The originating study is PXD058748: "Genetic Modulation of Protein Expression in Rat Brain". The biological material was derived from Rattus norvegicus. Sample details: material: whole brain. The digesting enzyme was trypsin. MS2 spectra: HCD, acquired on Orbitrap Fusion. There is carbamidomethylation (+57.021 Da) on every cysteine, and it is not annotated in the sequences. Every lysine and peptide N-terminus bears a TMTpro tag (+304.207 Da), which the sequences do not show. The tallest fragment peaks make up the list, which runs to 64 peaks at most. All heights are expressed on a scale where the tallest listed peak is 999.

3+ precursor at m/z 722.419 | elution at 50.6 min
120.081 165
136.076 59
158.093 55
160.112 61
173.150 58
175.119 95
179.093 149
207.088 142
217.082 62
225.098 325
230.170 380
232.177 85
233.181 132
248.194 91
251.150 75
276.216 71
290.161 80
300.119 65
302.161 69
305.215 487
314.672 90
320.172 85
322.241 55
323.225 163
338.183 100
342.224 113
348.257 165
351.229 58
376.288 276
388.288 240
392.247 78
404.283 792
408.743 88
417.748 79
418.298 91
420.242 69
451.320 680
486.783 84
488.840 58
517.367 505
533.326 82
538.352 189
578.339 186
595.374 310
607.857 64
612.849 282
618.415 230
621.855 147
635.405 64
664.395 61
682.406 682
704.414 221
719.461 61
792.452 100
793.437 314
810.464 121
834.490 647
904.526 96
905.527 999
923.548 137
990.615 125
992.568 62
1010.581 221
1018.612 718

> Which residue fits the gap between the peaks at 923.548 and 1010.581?
For a gap of 87.033, the match is serine (S), with residue mass 87.032.

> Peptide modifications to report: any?
No, none.

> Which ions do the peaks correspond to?
internal-HS-18 at 207.088, internal-TD at 217.082, internal-HS at 225.098, internal-LH at 251.150, cleaved tag at 305.215, internal-LHS-18 at 320.172, internal-LHS at 338.183, a1 at 376.288, b1 at 404.283, y1 at 451.320, b2 at 517.367, y2 at 538.352, b8^2 at 578.339, y3 at 595.374, b9-18^2 at 612.849, b3 at 618.415, b9^2 at 621.855, y4-18 at 664.395, y4 at 682.406, b4 at 719.461, y5-18 at 792.452, y5-17 at 793.437, y5 at 810.464, b5 at 834.490, b6 at 905.527, y6 at 923.548, a7 at 990.615, y7-18 at 992.568, y7 at 1010.581, b7 at 1018.612

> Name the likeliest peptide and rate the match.
1) VITTDALHSLQSGSK	0.99

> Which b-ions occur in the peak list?
b1, b2, b3, b4, b5, b6, b7, b8 and b9.